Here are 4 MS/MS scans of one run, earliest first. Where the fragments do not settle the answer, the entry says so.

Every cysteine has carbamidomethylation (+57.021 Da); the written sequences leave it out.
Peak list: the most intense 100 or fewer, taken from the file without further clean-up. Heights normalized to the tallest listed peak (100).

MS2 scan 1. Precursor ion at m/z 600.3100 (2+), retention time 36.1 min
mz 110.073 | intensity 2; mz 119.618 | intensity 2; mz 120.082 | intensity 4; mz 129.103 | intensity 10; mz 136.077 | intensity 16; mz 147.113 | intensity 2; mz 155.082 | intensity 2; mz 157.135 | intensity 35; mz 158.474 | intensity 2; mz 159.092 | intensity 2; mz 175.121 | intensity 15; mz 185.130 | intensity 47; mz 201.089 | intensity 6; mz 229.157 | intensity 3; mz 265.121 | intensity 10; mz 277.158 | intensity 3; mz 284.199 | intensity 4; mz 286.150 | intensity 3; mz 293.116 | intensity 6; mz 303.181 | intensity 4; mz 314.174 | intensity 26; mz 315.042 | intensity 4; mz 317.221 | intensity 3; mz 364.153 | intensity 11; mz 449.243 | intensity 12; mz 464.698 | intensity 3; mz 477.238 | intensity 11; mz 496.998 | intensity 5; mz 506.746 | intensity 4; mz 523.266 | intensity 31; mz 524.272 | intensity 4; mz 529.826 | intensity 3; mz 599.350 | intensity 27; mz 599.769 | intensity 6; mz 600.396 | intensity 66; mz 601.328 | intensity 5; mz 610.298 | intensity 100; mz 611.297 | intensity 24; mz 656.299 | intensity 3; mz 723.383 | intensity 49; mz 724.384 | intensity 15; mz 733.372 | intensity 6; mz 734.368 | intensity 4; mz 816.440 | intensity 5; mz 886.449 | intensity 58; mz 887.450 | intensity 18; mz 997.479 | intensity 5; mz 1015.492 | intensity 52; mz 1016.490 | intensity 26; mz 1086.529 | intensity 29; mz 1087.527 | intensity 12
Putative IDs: {"IAEYISGYQR": "high, 99%"}
Modified residues: none; Organism: Homo sapiens; Measured neutral mass: 1198.605 Da; Residues whose order the peaks leave open: G7-Y8
Assigned peaks: 175.121 = y1, 303.181 = y2, 523.266 = y4, 610.298 = y5, 723.383 = y6, 886.449 = y7, 1015.492 = y8, 1086.529 = y9, 185.130 = b2, 314.174 = b3, 477.238 = b4, 286.150 = y2-NH3, 997.479 = y8-H2O, 157.135 = a2, 449.243 = a4, 201.089 = internal-AE, 265.121 = internal-EY-CO, 277.158 = internal-YI, 293.116 = internal-EY, 364.153 = internal-AEY, 136.077 = immonium Y, 524.272 = y4 M+1, 611.297 = y5 M+1, 724.384 = y6 M+1, 887.450 = y7 M+1, 1016.490 = y8 M+1, 1087.527 = y9 M+1

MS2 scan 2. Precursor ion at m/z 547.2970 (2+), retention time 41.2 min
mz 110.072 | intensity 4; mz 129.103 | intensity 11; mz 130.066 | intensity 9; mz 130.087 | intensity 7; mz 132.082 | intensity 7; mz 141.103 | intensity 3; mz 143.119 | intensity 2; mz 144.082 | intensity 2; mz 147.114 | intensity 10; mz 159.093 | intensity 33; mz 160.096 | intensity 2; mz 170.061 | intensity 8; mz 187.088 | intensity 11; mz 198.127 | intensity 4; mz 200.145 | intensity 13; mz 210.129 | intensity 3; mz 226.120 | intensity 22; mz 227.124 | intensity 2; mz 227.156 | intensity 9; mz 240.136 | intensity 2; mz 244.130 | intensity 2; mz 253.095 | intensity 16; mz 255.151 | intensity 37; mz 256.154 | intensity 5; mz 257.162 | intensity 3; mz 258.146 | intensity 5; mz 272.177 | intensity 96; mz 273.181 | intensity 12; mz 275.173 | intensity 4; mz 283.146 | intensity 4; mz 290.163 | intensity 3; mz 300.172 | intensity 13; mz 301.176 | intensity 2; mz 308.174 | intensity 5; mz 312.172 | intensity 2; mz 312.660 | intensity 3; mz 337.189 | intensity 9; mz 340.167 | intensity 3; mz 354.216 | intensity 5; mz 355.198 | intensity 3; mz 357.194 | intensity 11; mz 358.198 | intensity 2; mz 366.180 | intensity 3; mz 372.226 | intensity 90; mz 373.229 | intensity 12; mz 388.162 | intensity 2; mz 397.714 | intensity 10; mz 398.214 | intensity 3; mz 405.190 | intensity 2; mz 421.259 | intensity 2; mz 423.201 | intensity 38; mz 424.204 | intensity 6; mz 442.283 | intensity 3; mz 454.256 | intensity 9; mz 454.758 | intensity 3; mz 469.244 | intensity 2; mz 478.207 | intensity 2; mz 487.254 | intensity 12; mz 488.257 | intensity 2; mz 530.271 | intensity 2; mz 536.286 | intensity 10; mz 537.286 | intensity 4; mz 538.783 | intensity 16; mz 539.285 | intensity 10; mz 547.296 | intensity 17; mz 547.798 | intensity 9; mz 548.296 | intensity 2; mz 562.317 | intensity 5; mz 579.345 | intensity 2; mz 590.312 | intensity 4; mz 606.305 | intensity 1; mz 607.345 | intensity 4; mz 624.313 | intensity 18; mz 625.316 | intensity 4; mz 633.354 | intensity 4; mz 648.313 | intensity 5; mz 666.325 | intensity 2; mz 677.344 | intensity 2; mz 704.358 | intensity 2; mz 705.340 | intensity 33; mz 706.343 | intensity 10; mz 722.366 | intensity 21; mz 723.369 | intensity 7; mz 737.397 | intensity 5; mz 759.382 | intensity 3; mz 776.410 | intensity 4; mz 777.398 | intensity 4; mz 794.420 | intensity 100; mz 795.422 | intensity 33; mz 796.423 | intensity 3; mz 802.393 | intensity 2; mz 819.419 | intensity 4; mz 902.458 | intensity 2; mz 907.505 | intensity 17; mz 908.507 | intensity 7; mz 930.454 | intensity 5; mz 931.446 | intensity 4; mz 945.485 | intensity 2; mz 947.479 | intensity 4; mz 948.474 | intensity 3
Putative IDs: {"WIGLHDPQK": "high, 99%"}
Modified residues: none; Organism: Homo sapiens; Measured neutral mass: 1092.579 Da; Residues whose order the peaks leave open: none
Assigned peaks: 147.114 = y1, 275.173 = y2, 372.226 = y3, 487.254 = y4, 244.130 = y4++, 624.313 = y5, 312.660 = y5++, 737.397 = y6, 794.420 = y7, 397.714 = y7++, 907.505 = y8, 454.256 = y8++, 300.172 = b2, 357.194 = b3, 722.366 = b6, 819.419 = b7, 947.479 = b8, 129.103 = y1-H2O, 130.087 = y1-NH3, 257.162 = y2-H2O, 258.146 = y2-NH3, 354.216 = y3-H2O, 355.198 = y3-NH3, 469.244 = y4-H2O, 606.305 = y5-H2O, 776.410 = y7-H2O, 777.398 = y7-NH3, 704.358 = b6-H2O, 930.454 = b8-NH3, 272.177 = a2, 538.783 = p-NH3++, 547.296 = p++, 198.127 = internal-PQ-CO, 226.120 = internal-PQ, 253.095 = internal-HD, 308.174 = internal-GLH, 366.180 = internal-LHD, 421.259 = internal-IGLH, 423.201 = internal-GLHD, 478.207 = internal-HDPQ, 110.072 = immonium H, 159.093 = immonium W, 160.096 = immonium W M+1, 227.124 = internal-PQ M+1, 273.181 = a2 M+1, 301.176 = b2 M+1, 358.198 = b3 M+1, 373.229 = y3 M+1, 398.214 = y7++ M+1, 424.204 = internal-GLHD M+1, 454.758 = y8++ M+1, 488.257 = y4 M+1, 539.285 = p-NH3++ M+1, 547.798 = p++ M+1, 548.296 = p++ M+2, 625.316 = y5 M+1, 723.369 = b6 M+1, 795.422 = y7 M+1, 796.423 = y7 M+2, 908.507 = y8 M+1, 948.474 = b8 M+1

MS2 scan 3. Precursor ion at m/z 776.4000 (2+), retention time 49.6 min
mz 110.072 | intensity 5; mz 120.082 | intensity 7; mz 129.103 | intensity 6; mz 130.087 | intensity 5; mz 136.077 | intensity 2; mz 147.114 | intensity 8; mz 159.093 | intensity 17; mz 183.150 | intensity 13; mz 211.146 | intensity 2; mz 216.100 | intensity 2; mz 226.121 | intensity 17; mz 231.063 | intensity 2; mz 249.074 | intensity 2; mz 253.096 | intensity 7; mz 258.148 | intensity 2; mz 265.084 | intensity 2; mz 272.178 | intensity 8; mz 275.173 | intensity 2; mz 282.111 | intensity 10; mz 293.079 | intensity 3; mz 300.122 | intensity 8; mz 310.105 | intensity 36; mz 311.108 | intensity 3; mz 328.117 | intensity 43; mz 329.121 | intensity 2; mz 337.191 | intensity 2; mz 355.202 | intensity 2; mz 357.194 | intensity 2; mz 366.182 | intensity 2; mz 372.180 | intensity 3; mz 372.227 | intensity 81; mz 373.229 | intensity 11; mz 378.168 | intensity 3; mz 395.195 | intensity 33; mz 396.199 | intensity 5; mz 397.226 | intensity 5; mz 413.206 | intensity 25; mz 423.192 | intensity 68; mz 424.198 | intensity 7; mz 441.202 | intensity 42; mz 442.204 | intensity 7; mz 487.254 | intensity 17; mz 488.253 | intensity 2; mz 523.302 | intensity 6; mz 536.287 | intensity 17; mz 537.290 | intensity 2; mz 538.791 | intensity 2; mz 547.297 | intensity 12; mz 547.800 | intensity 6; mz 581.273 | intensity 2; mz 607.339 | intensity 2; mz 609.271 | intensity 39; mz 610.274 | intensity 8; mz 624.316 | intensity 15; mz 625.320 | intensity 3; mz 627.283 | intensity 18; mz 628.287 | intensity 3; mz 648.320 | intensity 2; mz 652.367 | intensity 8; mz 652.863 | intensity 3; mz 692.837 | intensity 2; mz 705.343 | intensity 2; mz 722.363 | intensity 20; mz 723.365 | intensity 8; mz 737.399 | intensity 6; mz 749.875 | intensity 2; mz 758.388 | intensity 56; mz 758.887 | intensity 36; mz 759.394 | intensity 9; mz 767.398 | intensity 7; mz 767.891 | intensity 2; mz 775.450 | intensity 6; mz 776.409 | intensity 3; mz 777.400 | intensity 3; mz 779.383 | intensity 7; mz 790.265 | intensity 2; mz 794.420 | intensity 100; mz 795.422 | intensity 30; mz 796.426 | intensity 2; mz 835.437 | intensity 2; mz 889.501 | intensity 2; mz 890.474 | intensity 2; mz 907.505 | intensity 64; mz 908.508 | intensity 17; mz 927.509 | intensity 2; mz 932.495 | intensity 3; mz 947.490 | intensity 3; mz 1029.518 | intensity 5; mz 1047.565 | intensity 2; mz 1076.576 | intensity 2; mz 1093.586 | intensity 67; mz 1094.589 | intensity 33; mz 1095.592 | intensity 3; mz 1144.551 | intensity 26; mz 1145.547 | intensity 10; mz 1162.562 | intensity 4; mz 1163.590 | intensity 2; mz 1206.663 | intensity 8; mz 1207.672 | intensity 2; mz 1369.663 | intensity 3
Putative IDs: {"(+43.01)-DSNVWIGLHDPKK": "low, 40%"}
Measured neutral mass: 1550.785 Da
Assigned peaks: 147.114 = y1, 129.103 = y1-H2O, 130.087 = y1-NH3, 1076.576 = y9-NH3, 538.791 = y9-NH3++, 767.398 = p-H2O++, 110.072 = immonium H, 159.093 = immonium W

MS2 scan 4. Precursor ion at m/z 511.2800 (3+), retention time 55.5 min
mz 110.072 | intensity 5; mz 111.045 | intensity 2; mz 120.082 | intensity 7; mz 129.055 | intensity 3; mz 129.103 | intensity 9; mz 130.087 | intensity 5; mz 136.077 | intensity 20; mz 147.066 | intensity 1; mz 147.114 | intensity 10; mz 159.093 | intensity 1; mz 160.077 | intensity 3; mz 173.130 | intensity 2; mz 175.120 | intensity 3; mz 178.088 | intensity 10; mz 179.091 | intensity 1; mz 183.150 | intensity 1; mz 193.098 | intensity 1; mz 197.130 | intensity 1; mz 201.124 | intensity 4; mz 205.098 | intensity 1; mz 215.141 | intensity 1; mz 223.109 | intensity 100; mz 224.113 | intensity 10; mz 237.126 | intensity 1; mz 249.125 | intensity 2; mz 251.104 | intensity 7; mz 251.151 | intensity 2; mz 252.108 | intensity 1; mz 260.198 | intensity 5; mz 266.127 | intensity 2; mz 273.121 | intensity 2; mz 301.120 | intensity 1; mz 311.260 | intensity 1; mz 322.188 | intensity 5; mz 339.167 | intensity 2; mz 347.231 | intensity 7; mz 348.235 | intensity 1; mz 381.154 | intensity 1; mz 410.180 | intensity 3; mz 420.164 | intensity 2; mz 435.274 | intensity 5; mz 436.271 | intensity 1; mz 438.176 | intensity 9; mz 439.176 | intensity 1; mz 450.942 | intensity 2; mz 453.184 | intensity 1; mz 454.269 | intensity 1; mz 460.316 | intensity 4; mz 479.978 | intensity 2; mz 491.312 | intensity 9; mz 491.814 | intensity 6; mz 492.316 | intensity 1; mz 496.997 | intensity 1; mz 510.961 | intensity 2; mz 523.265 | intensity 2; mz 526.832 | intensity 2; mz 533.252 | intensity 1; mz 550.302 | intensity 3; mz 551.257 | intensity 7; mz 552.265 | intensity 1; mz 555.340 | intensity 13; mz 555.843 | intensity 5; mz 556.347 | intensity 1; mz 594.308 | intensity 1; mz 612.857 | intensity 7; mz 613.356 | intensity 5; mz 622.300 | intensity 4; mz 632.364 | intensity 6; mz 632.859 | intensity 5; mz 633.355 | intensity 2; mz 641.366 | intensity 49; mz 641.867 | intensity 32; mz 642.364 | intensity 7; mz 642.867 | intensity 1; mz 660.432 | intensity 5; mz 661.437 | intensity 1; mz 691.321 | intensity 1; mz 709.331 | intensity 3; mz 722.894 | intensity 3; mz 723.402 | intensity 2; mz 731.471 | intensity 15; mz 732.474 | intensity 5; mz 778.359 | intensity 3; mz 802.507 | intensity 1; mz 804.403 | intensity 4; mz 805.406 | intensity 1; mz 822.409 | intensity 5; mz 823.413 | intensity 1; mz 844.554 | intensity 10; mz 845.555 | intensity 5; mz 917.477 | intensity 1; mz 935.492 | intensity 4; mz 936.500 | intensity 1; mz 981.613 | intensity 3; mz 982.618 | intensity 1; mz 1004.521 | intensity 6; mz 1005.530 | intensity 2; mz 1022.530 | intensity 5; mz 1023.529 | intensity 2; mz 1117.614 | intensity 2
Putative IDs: {"SYGN(+0.98)GAHLASILSLK": "high, 99%"}
Modified residues: deamidation on N4; Organism: Homo sapiens; Measured neutral mass: 1530.818 Da; Residues whose order the peaks leave open: S10-I11
Assigned peaks: 147.114 = y1, 260.198 = y2, 347.231 = y3, 460.316 = y4, 660.432 = y6, 731.471 = y7, 844.554 = y8, 981.613 = y9, 491.312 = y9++, 526.832 = y10++, 555.340 = y11++, 612.857 = y12++, 641.366 = y13++, 722.894 = y14++, 251.104 = b2, 129.103 = y1-H2O, 130.087 = y1-NH3, 632.364 = y13-H2O++, 223.109 = a2, 173.130 = internal-SI-CO, 201.124 = internal-SI, 251.151 = internal-HL, 266.127 = internal-GAH, 322.188 = internal-AHL, 381.154 = internal-N(+0.98)GAH, 110.072 = immonium H, 136.077 = immonium Y, 224.113 = a2 M+1, 252.108 = b2 M+1, 348.235 = y3 M+1, 491.814 = y9++ M+1, 492.316 = y9++ M+2, 555.843 = y11++ M+1, 556.347 = y11++ M+2, 613.356 = y12++ M+1, 641.867 = y13++ M+1, 642.364 = y13++ M+2, 642.867 = y13++ M+3, 661.437 = y6 M+1, 723.402 = y14++ M+1, 732.474 = y7 M+1, 845.555 = y8 M+1, 982.618 = y9 M+1

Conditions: Organism: Homo sapiens. Tandem mass spectra were obtained by HCD.